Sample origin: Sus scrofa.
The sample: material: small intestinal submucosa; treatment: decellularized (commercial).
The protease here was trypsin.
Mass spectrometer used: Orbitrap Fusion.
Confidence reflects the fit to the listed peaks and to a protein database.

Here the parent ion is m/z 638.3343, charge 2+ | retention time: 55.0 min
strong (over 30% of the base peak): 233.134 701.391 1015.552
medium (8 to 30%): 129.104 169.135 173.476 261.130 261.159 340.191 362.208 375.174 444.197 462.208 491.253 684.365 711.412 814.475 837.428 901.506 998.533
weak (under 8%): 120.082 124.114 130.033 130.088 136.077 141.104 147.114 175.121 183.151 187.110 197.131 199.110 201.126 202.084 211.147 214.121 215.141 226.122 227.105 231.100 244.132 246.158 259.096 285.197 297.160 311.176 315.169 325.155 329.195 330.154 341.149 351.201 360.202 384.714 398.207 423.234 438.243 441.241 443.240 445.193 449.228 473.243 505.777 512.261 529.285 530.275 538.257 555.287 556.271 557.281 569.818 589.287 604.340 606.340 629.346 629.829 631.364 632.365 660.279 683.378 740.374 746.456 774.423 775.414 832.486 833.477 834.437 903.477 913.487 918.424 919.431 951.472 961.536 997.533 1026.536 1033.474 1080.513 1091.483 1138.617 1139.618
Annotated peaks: 147.114: y_1 +K | 261.159: y_2 +N | 362.208: y_3 +T | 491.253: y_4 +E | 604.340: y_5 +I | 701.391: y_6 +P | 351.201: y_6^2 | 814.475: y_7 +L | 901.506: y_8 +S | 1015.552: y_9 +N | 261.130: b_2 +M(ox)I | 375.174: b_3 +N | 462.208: b_4 +S | 129.104: y_1-18 | 130.088: y_1-17 | 244.132: y_2-17 | 473.243: y_4-18 | 683.378: y_6-18 | 684.365: y_6-17 | 997.533: y_9-18 | 998.533: y_9-17 | 197.131: b_2-64 | 311.176: b_3-64 | 398.207: b_4-64 | 444.197: b_4-18 | 557.281: b_5-18 | 233.134: a_2 | 606.340: precursor-64^2 | 629.829: precursor-17^2 | 183.151: internal LP-28 | 201.126: internal SL | 202.084: internal NS | 211.147: internal LP | 231.100: internal ET | 297.160: internal INS-18 | 315.169: internal INS | 340.191: internal PIE | 441.241: internal PIET | 555.287: internal PIETN
Possible sequences:
#1 M(ox)INSLPIETNK [secure]
Monoisotopic mass: 1274.6540 Da; Mass error: +0.0 ppm; Explained intensity: 66%; Backbone bonds with an ion: 9 of 10; Protein: Collagen alpha-5(VI) chain (COL6A5, A0A8D0V733); Residues: 54-64; Protein's organism: Sus scrofa; Precursor neutral mass: 1274.654 Da; Residues the ladder does not order: M1-I2